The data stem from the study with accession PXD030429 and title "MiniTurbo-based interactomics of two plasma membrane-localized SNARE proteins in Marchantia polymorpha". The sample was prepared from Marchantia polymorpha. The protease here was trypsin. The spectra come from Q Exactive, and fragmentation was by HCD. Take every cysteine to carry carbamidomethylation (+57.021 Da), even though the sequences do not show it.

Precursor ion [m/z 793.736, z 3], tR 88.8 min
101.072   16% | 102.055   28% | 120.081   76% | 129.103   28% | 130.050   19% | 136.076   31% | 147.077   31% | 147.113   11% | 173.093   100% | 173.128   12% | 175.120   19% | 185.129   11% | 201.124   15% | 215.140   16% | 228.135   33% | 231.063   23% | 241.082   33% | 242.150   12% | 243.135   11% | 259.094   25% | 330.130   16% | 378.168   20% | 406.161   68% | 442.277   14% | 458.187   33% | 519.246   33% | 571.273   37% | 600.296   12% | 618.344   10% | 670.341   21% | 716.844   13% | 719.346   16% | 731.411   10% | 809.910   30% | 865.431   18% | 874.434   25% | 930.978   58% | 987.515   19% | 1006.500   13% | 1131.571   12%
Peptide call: [Acetyl]-SEFILESSKNAGDEVLEKWR, probability 99%
Elemental formula: C105H163N27O36; Calculated mass: 2378.1754 Da; Cleavages seen: 10 of 19; Neutral mass: 2378.186 Da; Stretches of unproven order: S7-A11, G12-V15, E17-W19
Annotation: y1 175.120, y4 618.344, y5 731.411, y9 1131.571, y14^2 809.910, y15^2 874.434, y16^2 930.978, y17^2 987.515, b1 130.050, b2 259.094, b3 406.161, b4 519.246, y15-18^2 865.431, b2-18 241.082, a1 102.055, a3 378.168, int. LE-28 215.140, int. LE 243.135, imm F 120.081